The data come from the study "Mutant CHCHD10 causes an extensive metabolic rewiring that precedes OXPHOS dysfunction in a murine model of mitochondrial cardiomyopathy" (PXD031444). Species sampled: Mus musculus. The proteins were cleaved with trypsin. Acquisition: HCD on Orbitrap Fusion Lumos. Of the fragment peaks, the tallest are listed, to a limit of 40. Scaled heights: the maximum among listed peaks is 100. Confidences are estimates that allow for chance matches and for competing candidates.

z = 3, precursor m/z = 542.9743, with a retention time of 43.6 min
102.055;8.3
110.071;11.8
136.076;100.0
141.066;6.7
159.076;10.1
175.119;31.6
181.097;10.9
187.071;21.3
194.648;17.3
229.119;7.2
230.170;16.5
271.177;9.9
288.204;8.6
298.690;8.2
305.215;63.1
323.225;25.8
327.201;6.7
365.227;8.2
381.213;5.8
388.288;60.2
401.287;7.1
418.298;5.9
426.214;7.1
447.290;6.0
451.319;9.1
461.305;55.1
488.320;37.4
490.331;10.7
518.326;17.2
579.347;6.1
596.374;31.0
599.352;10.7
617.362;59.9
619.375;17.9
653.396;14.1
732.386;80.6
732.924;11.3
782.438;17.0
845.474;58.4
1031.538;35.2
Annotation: 102.055 immonium E, 136.076 immonium Y, 159.076 GE-CO internal, 175.119 y1, 187.071 GE internal, 229.119 LD internal, 271.177 y2-NH3, 288.204 y2, 298.690 b2(2+), 305.215 tag ion, 327.201 b3(2+), 401.287 y3, 488.320 y4, 490.331 K[TMTpro]G internal, 579.347 b2-NH3, 596.374 b2, 599.352 y5-H2O, 617.362 y5, 619.375 K[TMTpro]GE internal, 653.396 b3, 732.386 y6, 782.438 b4, 845.474 y7, 1031.538 y9
Possible peptides:
1) YK[TMTpro]GELDESLLR: 99%
Formula: C66[13C]7H120N16[15N]2O23
Theoretical neutral mass: 1625.8949 Da
Error: +3.8 ppm
Backbone bonds with an ion: 9 of 10
Residues the ladder does not order: Y1-K2